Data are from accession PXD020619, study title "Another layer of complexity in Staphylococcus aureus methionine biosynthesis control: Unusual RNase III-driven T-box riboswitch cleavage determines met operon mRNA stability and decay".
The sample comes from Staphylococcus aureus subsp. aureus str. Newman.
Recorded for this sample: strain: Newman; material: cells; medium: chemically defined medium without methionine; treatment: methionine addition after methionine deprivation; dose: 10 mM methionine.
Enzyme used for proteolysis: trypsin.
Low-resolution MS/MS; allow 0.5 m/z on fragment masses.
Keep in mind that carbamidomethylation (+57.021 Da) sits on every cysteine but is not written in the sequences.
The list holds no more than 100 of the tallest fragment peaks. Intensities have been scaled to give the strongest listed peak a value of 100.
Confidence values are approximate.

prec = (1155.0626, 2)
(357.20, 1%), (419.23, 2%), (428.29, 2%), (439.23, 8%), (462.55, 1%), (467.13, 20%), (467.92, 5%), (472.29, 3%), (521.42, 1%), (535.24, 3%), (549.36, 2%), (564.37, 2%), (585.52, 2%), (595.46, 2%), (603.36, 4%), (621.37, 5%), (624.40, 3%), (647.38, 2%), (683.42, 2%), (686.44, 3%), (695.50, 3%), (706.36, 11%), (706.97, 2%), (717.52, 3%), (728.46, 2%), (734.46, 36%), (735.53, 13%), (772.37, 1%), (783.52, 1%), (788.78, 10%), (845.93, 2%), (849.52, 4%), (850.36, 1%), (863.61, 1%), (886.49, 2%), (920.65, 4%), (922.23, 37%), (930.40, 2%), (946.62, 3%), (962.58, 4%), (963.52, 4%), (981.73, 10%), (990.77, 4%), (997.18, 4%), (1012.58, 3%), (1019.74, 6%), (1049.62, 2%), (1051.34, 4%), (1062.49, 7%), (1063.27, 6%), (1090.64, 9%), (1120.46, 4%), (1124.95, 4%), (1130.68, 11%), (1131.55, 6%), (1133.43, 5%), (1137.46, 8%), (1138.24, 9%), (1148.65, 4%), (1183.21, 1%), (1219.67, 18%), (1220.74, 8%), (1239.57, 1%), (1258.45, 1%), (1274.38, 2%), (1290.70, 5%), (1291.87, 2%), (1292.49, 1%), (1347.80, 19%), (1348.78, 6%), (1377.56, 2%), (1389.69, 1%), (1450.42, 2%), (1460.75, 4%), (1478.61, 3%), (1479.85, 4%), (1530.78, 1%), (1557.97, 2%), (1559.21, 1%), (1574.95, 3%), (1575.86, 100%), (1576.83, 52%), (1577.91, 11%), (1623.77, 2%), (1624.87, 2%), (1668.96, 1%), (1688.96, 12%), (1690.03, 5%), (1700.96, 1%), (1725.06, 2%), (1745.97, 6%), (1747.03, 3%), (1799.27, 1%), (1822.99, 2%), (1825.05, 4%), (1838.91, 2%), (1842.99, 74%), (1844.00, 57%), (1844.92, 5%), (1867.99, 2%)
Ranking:
1. ANSGHPGLPMGAAPMAYTLWTR(+10.01) | confident, 99%
Modified residues: a heavy SILAC label on R22; Calculated monoisotopic mass: 2308.1120 Da; Bond coverage: 14 of 21; Residues whose order the peaks leave open: A1-G4, P9-M10, P14-M15, W20-R22
Labelled peaks:
m/z 472.29: y3
m/z 585.52: y4
m/z 686.44: y5
m/z 849.52: y6
m/z 920.65: y7
m/z 1148.65: y9
m/z 1219.67: y10
m/z 1290.70: y11
m/z 1347.80: y12
m/z 1575.86: y14
m/z 788.78: y14++
m/z 1688.96: y15
m/z 1745.97: y16
m/z 1842.99: y17
m/z 922.23: y17++
m/z 990.77: y18++
m/z 467.13: b5
m/z 564.37: b6
m/z 621.37: b7
m/z 734.46: b8
m/z 962.58: b10
m/z 1090.64: b12
m/z 1389.69: b15
m/z 1130.68: y9-H2O
m/z 1557.97: y14-H2O
m/z 1825.05: y17-H2O
m/z 981.73: y18-H2O++
m/z 603.36: b7-H2O
m/z 717.52: b8-NH3
m/z 439.23: a5
m/z 706.36: a8
m/z 735.53: b8 M+1
m/z 850.36: y6 M+1
m/z 1220.74: y10 M+1
m/z 1291.87: y11 M+1
m/z 1348.78: y12 M+1
m/z 1576.83: y14 M+1
m/z 1690.03: y15 M+1
m/z 1747.03: y16 M+1
m/z 1844.00: y17 M+1